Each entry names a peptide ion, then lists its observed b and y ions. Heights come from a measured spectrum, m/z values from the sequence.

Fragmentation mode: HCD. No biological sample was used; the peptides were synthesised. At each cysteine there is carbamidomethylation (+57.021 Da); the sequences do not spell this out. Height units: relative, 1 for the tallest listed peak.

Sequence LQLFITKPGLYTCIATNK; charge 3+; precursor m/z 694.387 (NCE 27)
147.11 = 0.03 (y1)
242.15 = 1.00 (b2)
261.16 = 0.16 (y2)
355.23 = 0.22 (b3)
362.20 = 0.09 (y3)
404.21 = 0.02 (y7++)
433.24 = 0.06 (y4)
502.30 = 0.05 (b4)
546.32 = 0.03 (y5)
615.39 = 0.02 (b5)
619.32 = 0.13 (y11++)
683.36 = 0.13 (y12++)
706.36 = 0.06 (y6)
733.89 = 0.19 (y13++)
790.43 = 0.25 (y14++)
807.40 = 0.06 (y7)
863.96 = 0.60 (y15++)
920.51 = 0.88 (y16++)
970.47 = 0.06 (y8)
984.53 = 0.02 (y17++)
1083.55 = 0.02 (y9)
1140.57 = 0.03 (y10)
1237.62 = 0.44 (y11)
1365.72 = 0.02 (y12)
1466.77 = 0.02 (y13)

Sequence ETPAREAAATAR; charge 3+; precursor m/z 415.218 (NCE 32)
175.12 = 0.21 (y1)
231.10 = 0.03 (b2)
246.16 = 0.05 (y2)
347.20 = 0.16 (y3)
418.24 = 0.19 (y4)
423.23 = 0.08 (y8++)
458.75 = 0.25 (y9++)
489.28 = 0.14 (y5)
507.28 = 1.00 (y10++)
557.80 = 0.02 (y11++)
560.32 = 0.05 (y6)
689.36 = 0.06 (y7)

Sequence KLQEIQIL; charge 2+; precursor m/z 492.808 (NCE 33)
132.10 = 0.64 (y1)
242.19 = 0.07 (b2)
245.19 = 0.36 (y2)
250.15 = 0.02 (b4++)
306.69 = 0.04 (b5++)
370.24 = 0.20 (b3)
370.72 = 0.05 (b6++)
373.24 = 0.02 (y3)
499.29 = 0.46 (b4)
612.37 = 0.88 (b5)
615.37 = 0.05 (y5)
740.43 = 1.00 (b6)
853.51 = 0.26 (b7)

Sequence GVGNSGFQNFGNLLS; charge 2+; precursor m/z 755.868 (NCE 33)
106.05 = 0.06 (y1)
157.10 = 0.49 (b2)
214.12 = 0.25 (b3)
219.13 = 1.00 (y2)
328.16 = 0.21 (b4)
415.19 = 0.19 (b5)
619.28 = 0.15 (b7)
747.34 = 0.30 (b8)
861.38 = 0.48 (b9)
1008.45 = 0.21 (b10)
1065.47 = 0.26 (b11)
1179.52 = 0.95 (b12)
1292.60 = 0.47 (b13)

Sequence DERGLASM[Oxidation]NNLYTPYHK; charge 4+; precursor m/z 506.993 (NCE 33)
147.11 = 0.21 (y1)
201.09 = 0.04 (b3++)
272.65 = 0.27 (y4++)
284.17 = 0.48 (y2)
286.15 = 0.03 (b5++)
323.17 = 0.04 (y5++)
365.18 = 0.02 (b7++)
401.18 = 0.09 (b3)
438.70 = 0.02 (b8++)
447.24 = 0.18 (y3)
458.20 = 0.18 (b4)
495.72 = 0.04 (b9++)
544.29 = 1.00 (y4)
552.74 = 0.14 (b10++)
571.28 = 0.66 (b5)
575.29 = 0.03 (y9++)
609.28 = 0.07 (b11++)
642.32 = 0.52 (b6)
645.34 = 0.46 (y5)
692.32 = 0.05 (y11++)
727.84 = 0.03 (y12++)
729.35 = 0.16 (b7)
784.38 = 0.04 (y13++)
808.40 = 0.35 (y6)
876.39 = 0.08 (b8)
921.48 = 0.10 (y7)
990.43 = 0.04 (b9)
1035.53 = 0.04 (y8)
1104.47 = 0.05 (b10)
1149.57 = 0.06 (y9)

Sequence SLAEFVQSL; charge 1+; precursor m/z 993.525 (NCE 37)
132.10 = 0.16 (y1)
201.12 = 1.00 (b2)
272.16 = 0.91 (b3)
347.19 = 0.05 (y3)
401.20 = 0.57 (b4)
548.27 = 0.12 (b5)
647.34 = 0.02 (b6)

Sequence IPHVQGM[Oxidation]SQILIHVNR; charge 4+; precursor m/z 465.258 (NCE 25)
175.12 = 0.01 (y1)
211.14 = 0.03 (b2)
263.15 = 0.07 (y4++)
288.17 = 0.01 (b5++)
289.16 = 0.03 (y2)
319.69 = 0.06 (y5++)
348.20 = 0.03 (b3)
360.55 = 0.02 (y9+++)
376.23 = 0.06 (y6++)
388.23 = 0.10 (y3)
390.20 = 0.03 (b7++)
409.56 = 0.02 (y10+++)
432.77 = 0.21 (y7++)
433.71 = 0.01 (b8++)
447.27 = 0.01 (b4)
496.80 = 0.05 (y8++)
497.74 = 0.06 (b9++)
504.28 = 0.01 (y13+++)
525.29 = 0.16 (y4)
540.32 = 0.29 (y9++)
549.96 = 0.11 (y14+++)
554.28 = 0.04 (b10++)
575.33 = 0.03 (b5)
582.31 = 1.00 (y15+++)
610.83 = 0.02 (b11++)
613.84 = 0.02 (y10++)
632.35 = 0.08 (b6)
638.37 = 0.12 (y5)
642.35 = 0.09 (y11++)
706.38 = 0.03 (y12++)
751.46 = 0.10 (y6)
755.91 = 0.06 (y13++)
779.39 = 0.03 (b7)
864.54 = 0.04 (y7)
994.48 = 0.04 (b9)

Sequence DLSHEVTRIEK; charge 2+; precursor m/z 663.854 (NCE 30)
147.11 = 0.17 (y1)
229.12 = 0.16 (b2)
276.16 = 0.11 (y2)
316.15 = 0.02 (b3)
389.24 = 0.06 (y3)
453.21 = 0.21 (b4)
469.74 = 0.16 (b8++)
506.28 = 0.98 (y8++)
526.28 = 0.08 (b9++)
545.34 = 0.09 (y4)
549.80 = 1.00 (y9++)
582.25 = 0.30 (b5)
590.80 = 0.52 (b10++)
606.34 = 0.47 (y10++)
646.39 = 0.26 (y5)
681.32 = 0.15 (b6)
745.46 = 0.52 (y6)
874.50 = 0.75 (y7)
938.47 = 0.08 (b8)
1011.56 = 0.20 (y8)
1098.59 = 0.18 (y9)

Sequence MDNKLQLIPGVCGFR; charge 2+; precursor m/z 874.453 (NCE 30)
175.12 = 0.04 (y1)
247.07 = 0.04 (b2)
361.12 = 0.04 (b3)
489.21 = 0.10 (b4)
539.24 = 0.04 (y4)
602.30 = 0.21 (b5)
694.40 = 0.02 (y12++)
695.33 = 0.04 (y6)
730.36 = 0.08 (b6)
751.42 = 0.08 (y13++)
792.38 = 1.00 (y7)
843.44 = 0.15 (b7)
905.47 = 0.30 (y8)
956.52 = 0.17 (b8)
1018.55 = 0.28 (y9)
1146.61 = 0.40 (y10)
1259.69 = 0.25 (y11)
1387.79 = 0.01 (y12)

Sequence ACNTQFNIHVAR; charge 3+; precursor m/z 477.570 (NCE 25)
175.12 = 0.05 (y1)
232.08 = 0.41 (b2)
241.65 = 0.05 (y4++)
246.16 = 0.10 (y2)
298.19 = 0.02 (y5++)
345.22 = 0.12 (y3)
346.12 = 0.04 (b3)
355.21 = 0.06 (y6++)
428.74 = 0.19 (y7++)
447.17 = 0.01 (b4)
482.28 = 0.25 (y4)
492.77 = 0.16 (y8++)
543.30 = 0.36 (y9++)
595.37 = 0.09 (y5)
600.32 = 1.00 (y10++)
680.33 = 0.07 (y11++)
709.41 = 0.15 (y6)
856.48 = 0.23 (y7)
984.54 = 0.11 (y8)

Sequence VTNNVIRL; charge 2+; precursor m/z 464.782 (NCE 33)
132.10 = 0.01 (y1)
201.12 = 0.22 (b2)
288.20 = 0.26 (y2)
315.17 = 0.02 (b3)
401.29 = 0.40 (y3)
429.21 = 0.05 (b4)
500.36 = 0.24 (y4)
614.40 = 0.42 (y5)
728.44 = 1.00 (y6)
829.49 = 0.65 (y7)

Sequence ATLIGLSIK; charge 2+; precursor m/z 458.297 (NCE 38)
147.11 = 0.38 (y1)
173.09 = 0.33 (b2)
260.20 = 0.27 (y2)
286.18 = 0.02 (b3)
347.23 = 0.53 (y3)
460.31 = 0.13 (y4)
517.33 = 1.00 (y5)
630.42 = 0.69 (y6)
743.50 = 0.23 (y7)
844.55 = 0.02 (y8)